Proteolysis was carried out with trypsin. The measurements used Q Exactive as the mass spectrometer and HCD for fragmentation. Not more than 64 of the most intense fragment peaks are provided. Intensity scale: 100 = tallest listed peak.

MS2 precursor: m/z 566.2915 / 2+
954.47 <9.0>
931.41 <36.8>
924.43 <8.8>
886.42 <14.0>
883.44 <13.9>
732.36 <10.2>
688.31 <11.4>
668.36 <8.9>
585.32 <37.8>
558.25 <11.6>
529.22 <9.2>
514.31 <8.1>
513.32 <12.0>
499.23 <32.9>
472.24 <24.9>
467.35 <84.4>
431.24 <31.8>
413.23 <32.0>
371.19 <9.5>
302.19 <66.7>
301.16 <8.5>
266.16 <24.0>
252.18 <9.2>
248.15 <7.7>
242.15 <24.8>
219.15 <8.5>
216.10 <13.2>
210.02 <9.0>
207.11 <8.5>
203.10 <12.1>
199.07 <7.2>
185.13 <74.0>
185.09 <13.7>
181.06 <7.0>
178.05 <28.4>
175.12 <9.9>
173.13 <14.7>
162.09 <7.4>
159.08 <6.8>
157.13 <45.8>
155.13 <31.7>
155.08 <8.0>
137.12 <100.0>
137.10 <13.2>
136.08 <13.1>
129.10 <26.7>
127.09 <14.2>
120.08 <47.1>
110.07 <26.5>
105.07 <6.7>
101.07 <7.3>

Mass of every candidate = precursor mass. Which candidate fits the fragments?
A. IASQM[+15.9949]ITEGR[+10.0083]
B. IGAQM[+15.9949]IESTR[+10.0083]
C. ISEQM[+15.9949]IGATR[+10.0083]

Best fit: A

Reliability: 99%
Fragment matches: 101.07 Imm-Q | 157.13 a2 | 185.13 b2 | 242.15 y2 | 371.19 y3 | 472.24 y4 | 585.32 y5 | 668.36 y6-CH4SO | 732.36 y6 | 883.44 y8-CH4SO